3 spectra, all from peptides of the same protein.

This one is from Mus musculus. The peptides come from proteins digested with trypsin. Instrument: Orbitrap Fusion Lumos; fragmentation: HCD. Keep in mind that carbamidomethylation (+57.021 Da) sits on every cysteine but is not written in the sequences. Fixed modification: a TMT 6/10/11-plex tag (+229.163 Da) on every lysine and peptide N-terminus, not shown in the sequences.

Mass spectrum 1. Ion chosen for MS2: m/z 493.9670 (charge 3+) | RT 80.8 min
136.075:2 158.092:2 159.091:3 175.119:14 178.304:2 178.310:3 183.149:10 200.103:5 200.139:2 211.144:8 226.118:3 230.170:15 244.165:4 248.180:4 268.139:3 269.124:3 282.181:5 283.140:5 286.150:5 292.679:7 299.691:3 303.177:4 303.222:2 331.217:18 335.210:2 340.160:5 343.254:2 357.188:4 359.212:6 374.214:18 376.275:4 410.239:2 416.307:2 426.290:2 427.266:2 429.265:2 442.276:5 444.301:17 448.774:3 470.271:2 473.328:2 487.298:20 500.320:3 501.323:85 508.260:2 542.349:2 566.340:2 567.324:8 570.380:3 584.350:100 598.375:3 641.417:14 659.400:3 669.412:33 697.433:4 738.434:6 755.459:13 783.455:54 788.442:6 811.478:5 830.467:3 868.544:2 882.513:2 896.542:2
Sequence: TLGPANLPLAQR (99%)
Labelled peaks:
* 175.12 = y1
* 303.18 = y2
* 374.21 = y3
* 487.30 = y4
* 584.35 = y5
* 292.68 = y5(2+)
* 697.43 = y6
* 811.48 = y7
* 882.51 = y8
* 331.22 = b1
* 444.30 = b2
* 501.32 = b3
* 598.38 = b4
* 669.41 = b5
* 783.46 = b6
* 896.54 = b7
* 158.09 = y1-NH3
* 286.15 = y2-NH3
* 357.19 = y3-NH3
* 470.27 = y4-NH3
* 567.32 = y5-NH3
* 426.29 = b2-H2O
* 303.22 = a1
* 416.31 = a2
* 473.33 = a3
* 570.38 = a4
* 641.42 = a5
* 755.46 = a6
* 868.54 = a7
* 183.15 = internal LP-CO
* 200.10 = internal AQ
* 211.14 = internal LP
* 226.12 = internal GPA
* 282.18 = internal PLA
* 283.14 = internal PAN
* 340.16 = internal GPAN
* 410.24 = internal PLAQ
* 230.17 = intact tag

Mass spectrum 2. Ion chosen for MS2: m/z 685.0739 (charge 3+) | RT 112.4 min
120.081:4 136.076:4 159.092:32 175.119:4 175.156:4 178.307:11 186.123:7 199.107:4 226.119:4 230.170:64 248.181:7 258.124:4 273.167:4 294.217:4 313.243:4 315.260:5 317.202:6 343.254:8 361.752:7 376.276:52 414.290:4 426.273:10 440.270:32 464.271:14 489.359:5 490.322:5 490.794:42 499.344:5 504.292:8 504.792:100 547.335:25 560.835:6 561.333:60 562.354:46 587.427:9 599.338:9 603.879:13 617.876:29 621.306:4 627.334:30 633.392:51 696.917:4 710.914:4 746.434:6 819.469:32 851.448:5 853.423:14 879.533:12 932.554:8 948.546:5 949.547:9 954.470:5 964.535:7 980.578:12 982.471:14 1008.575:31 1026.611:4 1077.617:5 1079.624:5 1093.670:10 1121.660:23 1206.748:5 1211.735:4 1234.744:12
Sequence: KYEELLWAWK (99%)
Labelled peaks:
* 376.28 = y1
* 562.35 = y2
* 633.39 = y3
* 317.20 = y3(2+)
* 819.47 = y4
* 932.55 = y5
* 587.43 = b1
* 294.22 = b1(2+)
* 879.53 = b3
* 440.27 = b3(2+)
* 1008.58 = b4
* 504.79 = b4(2+)
* 1121.66 = b5
* 561.33 = b5(2+)
* 1234.74 = b6
* 617.88 = b6(2+)
* 710.91 = b7(2+)
* 746.43 = b8(2+)
* 273.17 = y2-NH3(2+)
* 980.58 = a4
* 1093.67 = a5
* 1206.75 = a6
* 258.12 = internal WA
* 136.08 = imm Y
* 159.09 = imm W
* 230.17 = intact tag

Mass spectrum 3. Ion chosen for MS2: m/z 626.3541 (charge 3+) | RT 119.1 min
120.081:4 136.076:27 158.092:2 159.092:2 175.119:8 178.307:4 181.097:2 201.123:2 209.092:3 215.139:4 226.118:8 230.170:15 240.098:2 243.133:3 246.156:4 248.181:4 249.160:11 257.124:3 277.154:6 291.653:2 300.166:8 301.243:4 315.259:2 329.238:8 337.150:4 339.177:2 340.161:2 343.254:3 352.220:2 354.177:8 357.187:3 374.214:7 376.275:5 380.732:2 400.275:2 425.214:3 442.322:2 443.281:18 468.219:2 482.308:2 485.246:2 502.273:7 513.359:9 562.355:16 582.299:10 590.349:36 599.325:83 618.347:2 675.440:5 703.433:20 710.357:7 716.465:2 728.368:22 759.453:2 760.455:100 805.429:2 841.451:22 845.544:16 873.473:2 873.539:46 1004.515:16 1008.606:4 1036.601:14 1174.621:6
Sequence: VNFLGLYLEPQQAR (99%)
Labelled peaks:
* 175.12 = y1
* 246.16 = y2
* 374.21 = y3
* 502.27 = y4
* 599.33 = y5
* 300.17 = y5(2+)
* 728.37 = y6
* 841.45 = y7
* 1004.52 = y8
* 1174.62 = y10
* 329.24 = b1
* 443.28 = b2
* 590.35 = b3
* 703.43 = b4
* 760.46 = b5
* 873.54 = b6
* 1036.60 = b7
* 158.09 = y1-NH3
* 357.19 = y3-NH3
* 485.25 = y4-NH3
* 582.30 = y5-NH3
* 291.65 = y5-NH3(2+)
* 710.36 = y6-H2O
* 301.24 = a1
* 562.36 = a3
* 675.44 = a4
* 845.54 = a6
* 1008.61 = a7
* 215.14 = internal LE-CO
* 226.12 = internal PQ
* 243.13 = internal LE
* 249.16 = internal LY-CO
* 257.12 = internal QQ
* 277.15 = internal LY
* 354.18 = internal PQQ
* 425.21 = internal PQQA
* 120.08 = imm F
* 136.08 = imm Y
* 230.17 = intact tag

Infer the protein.
Angiotensin-converting enzyme (Ace, P09470).

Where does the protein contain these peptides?
TLGPANLPLAQR (131-142), KYEELLWAWK (784-793), VNFLGLYLEPQQAR (1248-1261).

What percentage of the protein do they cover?
That is 36 of 1312 residues, so 3%.